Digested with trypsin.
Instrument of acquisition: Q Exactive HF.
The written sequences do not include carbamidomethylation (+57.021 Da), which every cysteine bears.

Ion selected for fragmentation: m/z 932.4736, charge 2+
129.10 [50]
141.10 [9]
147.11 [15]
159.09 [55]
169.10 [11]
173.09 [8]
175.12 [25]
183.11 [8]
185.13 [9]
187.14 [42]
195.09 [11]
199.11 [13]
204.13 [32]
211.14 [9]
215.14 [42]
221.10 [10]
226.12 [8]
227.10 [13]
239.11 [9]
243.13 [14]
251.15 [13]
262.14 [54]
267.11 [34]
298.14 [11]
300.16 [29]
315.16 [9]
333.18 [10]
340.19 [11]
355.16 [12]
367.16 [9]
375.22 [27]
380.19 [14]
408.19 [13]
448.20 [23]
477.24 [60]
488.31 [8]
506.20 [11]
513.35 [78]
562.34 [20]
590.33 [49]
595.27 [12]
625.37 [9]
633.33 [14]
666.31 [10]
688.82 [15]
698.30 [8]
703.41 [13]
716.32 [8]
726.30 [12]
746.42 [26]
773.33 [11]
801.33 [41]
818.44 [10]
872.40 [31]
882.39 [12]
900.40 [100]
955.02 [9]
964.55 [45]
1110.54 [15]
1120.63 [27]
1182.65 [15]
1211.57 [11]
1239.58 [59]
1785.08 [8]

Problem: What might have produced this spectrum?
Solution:
#1 FGWDTHGVPIEHIIDK, 0.99

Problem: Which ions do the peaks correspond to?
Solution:
129.10 → y1-H2O
147.11 → y1
159.09 → immonium W
262.14 → y2
340.19 → internal PIE
375.22 → y3
380.19 → internal IEH
477.24 → internal PIEH
488.31 → y4
506.20 → b4
590.33 → internal PIEHI
625.37 → y5
688.82 → b12²⁺
703.41 → internal PIEHII
726.30 → b6-H2O
773.33 → a7
801.33 → b7
872.40 → a8
882.39 → b8-H2O
900.40 → b8
964.55 → y8
1110.54 → b10
1120.63 → y10
1239.58 → b11

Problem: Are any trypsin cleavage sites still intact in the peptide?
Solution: No missed cleavages.

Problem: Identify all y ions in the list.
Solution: y1, y2, y3, y4, y5, y8 and y10.

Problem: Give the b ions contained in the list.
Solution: b4, b7, b8, b10, b11 and b12.